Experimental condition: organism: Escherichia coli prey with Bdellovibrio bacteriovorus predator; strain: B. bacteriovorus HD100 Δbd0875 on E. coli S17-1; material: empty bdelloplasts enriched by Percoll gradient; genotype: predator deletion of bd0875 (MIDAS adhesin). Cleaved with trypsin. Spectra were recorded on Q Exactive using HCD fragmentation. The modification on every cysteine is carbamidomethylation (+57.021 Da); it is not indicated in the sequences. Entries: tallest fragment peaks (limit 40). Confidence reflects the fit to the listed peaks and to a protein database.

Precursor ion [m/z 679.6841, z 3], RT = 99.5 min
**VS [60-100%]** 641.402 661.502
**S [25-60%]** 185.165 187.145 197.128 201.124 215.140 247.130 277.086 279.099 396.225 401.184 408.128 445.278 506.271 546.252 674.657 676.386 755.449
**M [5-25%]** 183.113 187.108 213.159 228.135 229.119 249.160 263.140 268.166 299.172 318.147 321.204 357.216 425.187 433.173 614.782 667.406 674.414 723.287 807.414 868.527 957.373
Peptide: M(ox)EMVSFSELVLNPVAQVK (high) / MEM(ox)VSFSELVLNPVAQVK (very low)
PTMs: oxidation on M1
Chemical formula: C90H149N21O28S2
Monoisotopic mass: 2036.0322 Da
Bonds covered: 7 of 17
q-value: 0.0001
Order taken from the database: M1-E2, V4-E8, L9-V10, P13-V14, A15-K18
Marked peaks (first sequence): 445.278 is y4 | 641.402 is y6 | 321.204 is y6++ | 755.449 is y7 | 868.527 is y8 | 277.086 is b2 | 408.128 is b3 | 957.373 is b8 | 357.216 is y3-NH3 | 723.287 is b6-H2O | 268.166 is int PVA | 299.172 is int VAQ | 318.147 is int MVS | 396.225 is int PVAQ